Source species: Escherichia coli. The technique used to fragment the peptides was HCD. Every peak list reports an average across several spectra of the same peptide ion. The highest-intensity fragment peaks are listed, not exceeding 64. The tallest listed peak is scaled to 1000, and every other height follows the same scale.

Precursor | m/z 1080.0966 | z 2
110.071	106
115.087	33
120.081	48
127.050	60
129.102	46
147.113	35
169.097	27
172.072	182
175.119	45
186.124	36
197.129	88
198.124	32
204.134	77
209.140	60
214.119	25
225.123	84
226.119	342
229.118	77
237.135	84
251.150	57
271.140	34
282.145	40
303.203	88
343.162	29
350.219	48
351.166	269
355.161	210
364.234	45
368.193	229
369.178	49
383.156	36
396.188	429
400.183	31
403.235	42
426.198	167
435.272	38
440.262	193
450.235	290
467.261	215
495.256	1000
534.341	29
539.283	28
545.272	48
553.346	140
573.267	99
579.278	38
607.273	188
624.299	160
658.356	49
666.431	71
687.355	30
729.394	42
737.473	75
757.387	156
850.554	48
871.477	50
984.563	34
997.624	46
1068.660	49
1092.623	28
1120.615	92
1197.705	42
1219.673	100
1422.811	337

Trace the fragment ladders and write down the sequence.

The precursor m/z of 1080.0966 at charge 2+ translates to a neutral mass of 2158.179 Da.

The y ladder begins at 19.018 (water plus a proton) and is read from the C-terminus:
y1 147.113: +128.095 = K
y2 204.134: +57.021 = G
y3 303.203: +99.069 = V
y4 440.262: +137.059 = H
y5 553.346: +113.084 = L/I
y6 666.431: +113.085 = L/I
y7 737.473: +71.042 = A
y8 850.554: +113.081 = L/I
y9 997.624: +147.070 = F
y10 1068.660: +71.036 = A
y11 1197.705: +129.045 = E
y13 1422.811: +225.106 = possibly P + Q (order not shown)
Difference between MH+ and the last y ion: 736.37 = a stretch of undetermined residues

b fragments, read from the N-terminus, starting with one proton (1.007):
b(n) 225.123: +224.116 = a stretch of undetermined residues
b(n) 282.145: +57.022 = G
b(n) 396.188: +114.043 = N
b(n) 495.256: +99.068 = V
b(n) 624.299: +129.043 = E

From b 624.299, y 1422.811 and the neutral mass: 113.08 = L/I

Combined: (224.116 Da)GNVEL(225.106 Da)EAFLALLHVGK. These steps give only the mass of each gap. Each L may be isoleucine.

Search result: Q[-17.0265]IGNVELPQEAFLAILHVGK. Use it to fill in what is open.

Q[-17.0265]I weighs 224.116, for the gap of 224.116.
PQ weighs 225.111, for the gap of 225.106.
Calculated mass 2158.179 Da; observed 2158.179 Da.

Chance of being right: 99%
Peaks accounted for: 495.256 = b(5); 396.188 = b(4); 226.119 = int PQ; 1422.811 = y(13); 368.193 = a(4); 467.261 = a(5); 355.161 = int PQE; 440.262 = y(4); 607.273 = b(6)-NH3; 172.072 = int GN; 426.198 = int PQEA; 624.299 = b(6); 553.346 = y(5); 110.071 = imm(H); 573.267 = int PQEAF; 197.129 = a(2); 303.203 = y(3); 225.123 = b(2); 237.135 = int HV; 204.134 = y(2); 229.118 = int VE; 737.473 = y(7); 666.431 = y(6); 209.140 = int HV-CO; 251.150 = int LH; 1068.660 = y(10); 350.219 = int LHV; 850.554 = y(8); 120.081 = imm(F); 129.102 = y(1)-H2O; 997.624 = y(9); 364.234 = int ILH; 403.235 = int AFLA; 1197.705 = y(11); 282.145 = b(3); 435.272 = int AILH; 186.124 = y(2)-H2O; 147.113 = y(1); 271.140 = int GNV; 198.124 = int PQ-CO; 400.183 = int GNVE; 343.162 = int NVE; 214.119 = int NV